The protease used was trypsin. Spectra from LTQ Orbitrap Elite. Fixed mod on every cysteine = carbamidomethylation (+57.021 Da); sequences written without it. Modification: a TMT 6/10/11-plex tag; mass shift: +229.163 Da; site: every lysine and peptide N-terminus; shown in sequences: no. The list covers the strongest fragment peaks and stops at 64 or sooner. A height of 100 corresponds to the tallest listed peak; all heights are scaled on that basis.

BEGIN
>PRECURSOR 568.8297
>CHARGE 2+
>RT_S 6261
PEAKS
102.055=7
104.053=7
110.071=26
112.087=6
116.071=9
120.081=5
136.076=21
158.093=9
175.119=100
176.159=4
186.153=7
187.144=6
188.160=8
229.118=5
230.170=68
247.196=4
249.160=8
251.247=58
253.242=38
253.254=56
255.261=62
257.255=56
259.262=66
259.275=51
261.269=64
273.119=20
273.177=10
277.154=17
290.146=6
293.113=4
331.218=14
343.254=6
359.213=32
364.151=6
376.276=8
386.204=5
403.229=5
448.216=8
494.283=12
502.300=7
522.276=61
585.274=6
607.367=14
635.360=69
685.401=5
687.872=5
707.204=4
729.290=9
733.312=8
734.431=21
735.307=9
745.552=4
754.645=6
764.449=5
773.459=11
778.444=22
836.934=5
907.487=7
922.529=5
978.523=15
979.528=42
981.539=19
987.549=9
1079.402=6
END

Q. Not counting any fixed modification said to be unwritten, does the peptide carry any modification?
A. No modifications to list.

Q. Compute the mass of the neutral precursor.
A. 1135.645 Da, found by subtracting 1.00728 from the m/z and multiplying the difference by 2.

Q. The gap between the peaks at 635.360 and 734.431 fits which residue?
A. The two peaks differ by 99.071; this matches valine (V), residue mass 99.068.

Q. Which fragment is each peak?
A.
y1	175.119
b3	635.360
intact tag	230.170
b2	522.276
b1	359.213
y6	778.444
imm Y	136.076
b4	734.431
y2-NH3	273.119
a3	607.367
a1	331.218
a2	494.283
y1-NH3	158.093
y4	502.300
imm E	102.055
imm R-NH3	112.087
y2	290.146
y3	403.229
y3-NH3	386.204

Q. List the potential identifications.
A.
1. EYLVIDR [almost certain, 99%]